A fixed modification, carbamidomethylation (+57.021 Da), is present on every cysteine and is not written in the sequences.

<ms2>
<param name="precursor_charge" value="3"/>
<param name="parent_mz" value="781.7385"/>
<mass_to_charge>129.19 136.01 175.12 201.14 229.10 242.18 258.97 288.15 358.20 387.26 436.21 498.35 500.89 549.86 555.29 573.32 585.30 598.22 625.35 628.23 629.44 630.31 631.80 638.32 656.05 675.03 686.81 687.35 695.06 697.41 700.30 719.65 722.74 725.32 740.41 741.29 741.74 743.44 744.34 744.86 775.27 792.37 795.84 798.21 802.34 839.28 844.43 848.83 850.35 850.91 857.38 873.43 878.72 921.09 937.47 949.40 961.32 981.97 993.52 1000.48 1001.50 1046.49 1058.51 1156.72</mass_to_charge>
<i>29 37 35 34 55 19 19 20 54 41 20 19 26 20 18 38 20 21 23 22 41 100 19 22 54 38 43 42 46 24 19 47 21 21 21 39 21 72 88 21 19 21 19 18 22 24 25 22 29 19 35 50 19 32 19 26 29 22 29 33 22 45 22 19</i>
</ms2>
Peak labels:
175.12 → y1
387.26 → y3
573.32 → y5
630.31 → y6
743.44 → y7
436.21 → y8^2
1000.48 → y9
500.89 → y9^2
686.81 → y12^2
744.34 → y13^2
844.43 → y15^2
873.43 → y16^2
937.47 → y17^2
993.52 → y18^2
1058.51 → y19^2
229.10 → b2
358.20 → b3
857.38 → b15^2
555.29 → y5-18
638.32 → b6-18
201.14 → a2
725.32 → b7-18 or y7-18
1001.50 → y9 M+1
Rank 1: VEELKGSLN(+0.98)NEEEKIGADIVR (55%) / VEELKGSLNN(+0.98)EEEKIGADIVR (40%)
Protein match: Chaperonin GroEL 1 (groEL1, Q119S1)
Protein positions: 424-444
Organism: Trichodesmium erythraeum
Measured neutral mass: 2342.194 Da

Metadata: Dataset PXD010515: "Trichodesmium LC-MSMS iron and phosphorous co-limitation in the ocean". This sample is of Trichodesmium erythraeum IMS101 origin. The sample: strain: IMS101. Proteolysis was carried out with trypsin. The mass spectrometer used for acquisition was Orbitrap Fusion. The fragment scans are low resolution (about ±0.5 m/z).